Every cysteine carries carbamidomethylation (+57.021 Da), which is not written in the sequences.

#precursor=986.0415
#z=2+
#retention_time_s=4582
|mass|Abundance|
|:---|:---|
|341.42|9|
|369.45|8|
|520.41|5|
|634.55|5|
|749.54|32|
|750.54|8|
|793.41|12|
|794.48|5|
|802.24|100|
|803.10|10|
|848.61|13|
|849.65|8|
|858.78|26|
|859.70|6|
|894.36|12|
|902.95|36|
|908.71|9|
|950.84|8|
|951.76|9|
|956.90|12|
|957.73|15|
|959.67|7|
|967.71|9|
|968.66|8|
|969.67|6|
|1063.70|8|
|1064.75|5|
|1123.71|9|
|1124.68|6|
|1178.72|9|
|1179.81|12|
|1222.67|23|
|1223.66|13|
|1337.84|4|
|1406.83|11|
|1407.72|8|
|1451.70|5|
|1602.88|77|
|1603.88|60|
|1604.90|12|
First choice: AIAIPVDLDSQVN(deam)NLFLK [moderate]; AIAIPVDLDSQVNN(deam)LFLK [very weak]
The doubt is over which residue is modified.
What each peak is (top candidate):
520.41 → y4
634.55 → y5
749.54 → y6
848.61 → y7
1063.70 → y9
1178.72 → y10
1406.83 → y12
1602.88 → y14
802.24 → y14++
858.78 → y15++
894.36 → y16++
950.84 → y17++
369.45 → b4
908.71 → b9
1123.71 → b11
1222.67 → b12
1337.84 → b13
1451.70 → b14
959.67 → y8-NH3
341.42 → a4
967.71 → a10
750.54 → y6 M+1
849.65 → y7 M+1
1064.75 → y9 M+1
1124.68 → b11 M+1
1223.66 → b12 M+1
1407.72 → y12 M+1
1603.88 → y14 M+1

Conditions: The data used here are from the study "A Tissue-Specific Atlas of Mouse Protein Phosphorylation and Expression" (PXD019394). Source species: Mus musculus. Protein cleavage by trypsin. Mass spectrometer: LTQ Orbitrap. Fragmentation method: CID. Fragment masses are of low resolution, good to about 0.5 m/z.